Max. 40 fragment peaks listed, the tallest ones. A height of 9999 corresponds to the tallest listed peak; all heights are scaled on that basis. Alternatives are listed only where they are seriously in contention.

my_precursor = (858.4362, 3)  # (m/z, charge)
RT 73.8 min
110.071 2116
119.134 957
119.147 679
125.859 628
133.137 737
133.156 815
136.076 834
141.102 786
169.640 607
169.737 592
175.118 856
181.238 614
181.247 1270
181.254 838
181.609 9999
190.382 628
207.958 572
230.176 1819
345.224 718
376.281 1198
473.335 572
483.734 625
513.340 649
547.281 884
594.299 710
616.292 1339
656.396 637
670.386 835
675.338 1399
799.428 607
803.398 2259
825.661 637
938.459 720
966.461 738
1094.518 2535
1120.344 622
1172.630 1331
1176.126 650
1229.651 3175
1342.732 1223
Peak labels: immonium H = 110.071 | immonium Y = 136.076 | y(1) = 175.118 | y(3) = 345.224 | b(3) = 547.281 | b(8)(2+) = 616.292 | y(6) = 670.386 | b(4) = 675.338 | y(7) = 799.428 | b(5) = 803.398 | a(6) = 938.459 | b(6) = 966.461 | b(7) = 1094.518 | y(10) = 1172.630 | y(11) = 1229.651 | y(12) = 1342.732
Peptide matches:
* [+229.1629]-DMAQQYQHLGPLYEVPEGLR | 90%
Modifications: a TMT 6/10/11-plex tag on the N-terminus
Elemental formula: C112[13C]4H178N29[15N]O34S
Source protein: Fatty acid oxidation complex subunit alpha (fadB, Q8X8I2)
Residues: 685-704
Measured neutral mass: 2572.287 Da
Cleavage: one end was not made by the enzyme
Residues the ladder does not order: D1-A3, P11-Y13, V15-E17, G18-L19

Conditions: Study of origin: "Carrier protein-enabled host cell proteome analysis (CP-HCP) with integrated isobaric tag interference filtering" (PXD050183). Organism of origin: Escherichia coli. Experimental condition: strain: DH5-alpha; material: cell lysate digest; medium: LB broth. The peptides come from proteins digested with trypsin. The fragmentation method was HCD, and the measurements were made on Orbitrap Fusion.